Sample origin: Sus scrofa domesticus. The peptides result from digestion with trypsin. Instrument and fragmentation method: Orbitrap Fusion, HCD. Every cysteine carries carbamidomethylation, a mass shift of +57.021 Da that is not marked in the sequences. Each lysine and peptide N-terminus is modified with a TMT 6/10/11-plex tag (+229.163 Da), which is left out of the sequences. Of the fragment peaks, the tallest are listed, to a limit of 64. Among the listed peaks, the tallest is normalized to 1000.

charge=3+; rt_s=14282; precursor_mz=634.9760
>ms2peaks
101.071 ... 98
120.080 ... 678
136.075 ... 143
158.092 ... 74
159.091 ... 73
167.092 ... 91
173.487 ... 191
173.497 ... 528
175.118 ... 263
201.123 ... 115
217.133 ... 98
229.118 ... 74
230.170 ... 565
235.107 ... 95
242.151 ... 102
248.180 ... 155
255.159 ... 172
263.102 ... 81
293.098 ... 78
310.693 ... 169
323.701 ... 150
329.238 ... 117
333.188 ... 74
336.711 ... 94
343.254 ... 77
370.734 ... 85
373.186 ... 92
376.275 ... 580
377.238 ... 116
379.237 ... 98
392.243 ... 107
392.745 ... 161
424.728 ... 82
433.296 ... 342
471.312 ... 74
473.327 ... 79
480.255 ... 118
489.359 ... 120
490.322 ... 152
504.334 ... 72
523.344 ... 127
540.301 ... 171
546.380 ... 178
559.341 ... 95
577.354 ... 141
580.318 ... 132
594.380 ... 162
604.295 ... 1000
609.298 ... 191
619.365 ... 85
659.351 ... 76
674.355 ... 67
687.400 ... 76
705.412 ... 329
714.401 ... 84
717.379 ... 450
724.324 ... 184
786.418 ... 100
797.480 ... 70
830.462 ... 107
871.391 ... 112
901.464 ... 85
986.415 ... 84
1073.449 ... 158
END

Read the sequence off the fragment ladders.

The precursor ion at m/z 634.9760 carries charge 3+, so its neutral mass is 1901.906 Da.

y series read C-terminus first; origin at water plus a proton (19.018):
y1 175.118: +156.100 = R
y3 333.188: +158.070 = a gap that fits A + S, or G + T (order open)
y4 480.255: +147.067 = F
y5 609.298: +129.043 = E
y6 724.324: +115.026 = D
y7 871.391: +147.067 = F
y8 986.415: +115.024 = D
y9 1073.449: +87.034 = S
MH+ exceeds the last y ion by 829.46, corresponding to unidentified residues

The b-ion series, read from the N-terminus, with a start of 1.007 (one proton):
b1 329.238: +328.231 = V with the terminal +229.16
b3 604.295: +275.057 = a gap that fits C(+57.02) + D (order open)
b4 717.379: +113.084 = L/I
b5 830.462: +113.083 = L/I

Putting the steps together: V{275.057}LLSDFDEF{158.070}R. This is not a full sequence. Any L could be I.

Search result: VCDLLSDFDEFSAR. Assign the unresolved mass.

C[Carbamidomethyl]D accounts for the 275.057 gap (calc. 275.058).
SA accounts for the 158.070 gap (calc. 158.069).
The whole peptide comes to 1901.903 Da, against 1901.906 measured.

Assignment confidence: 99%
Annotated peaks:
  175.12 y1 +R
  333.19 y3 +SA
  480.26 y4 +F
  609.30 y5 +E
  724.32 y6 +D
  871.39 y7 +F
  986.42 y8 +D
  1073.45 y9 +S
  329.24 b1 +V
  604.30 b3 +CD
  717.38 b4 +L
  830.46 b5 +L
  158.09 y1-NH3
  120.08 Imm-F
  230.17 tag ion